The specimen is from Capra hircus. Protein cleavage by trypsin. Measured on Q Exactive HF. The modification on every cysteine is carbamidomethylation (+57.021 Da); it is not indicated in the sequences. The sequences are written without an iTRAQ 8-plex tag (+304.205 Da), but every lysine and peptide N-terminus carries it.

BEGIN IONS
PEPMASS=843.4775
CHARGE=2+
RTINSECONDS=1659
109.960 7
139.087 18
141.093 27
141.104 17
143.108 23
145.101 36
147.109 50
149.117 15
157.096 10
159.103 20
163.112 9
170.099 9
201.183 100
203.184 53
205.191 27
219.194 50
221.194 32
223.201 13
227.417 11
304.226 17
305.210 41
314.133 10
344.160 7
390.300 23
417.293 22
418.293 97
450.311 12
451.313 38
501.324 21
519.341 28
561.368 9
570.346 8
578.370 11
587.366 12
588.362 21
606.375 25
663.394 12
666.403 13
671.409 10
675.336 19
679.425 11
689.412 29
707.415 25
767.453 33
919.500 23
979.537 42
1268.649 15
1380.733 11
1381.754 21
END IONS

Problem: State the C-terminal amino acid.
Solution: The residue is lysine (K).

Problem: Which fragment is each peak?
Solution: b1 at 418.293; y6 at 979.537; tag ion at 305.210; y1 at 451.313; y4 at 767.453; b4-H2O at 689.412; b2 at 519.341; b4 at 707.415; b3 at 606.375; a1 at 390.300; b6 at 919.500; b3-H2O at 588.362; b2-H2O at 501.324; y9 at 1268.649; y3 at 666.403; a4 at 679.425; a3 at 578.370; int. TPD at 314.133

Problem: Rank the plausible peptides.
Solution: LTSTPDTSQK - 99%

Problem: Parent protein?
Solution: Complement factor I (CFI, A0A452DTU9), residues 91 to 100; the same sequence is also encoded elsewhere (other genes: 1).

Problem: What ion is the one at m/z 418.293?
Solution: The peak at m/z 418.293 is the ion b1, which here means the first residue (L), charge 1+.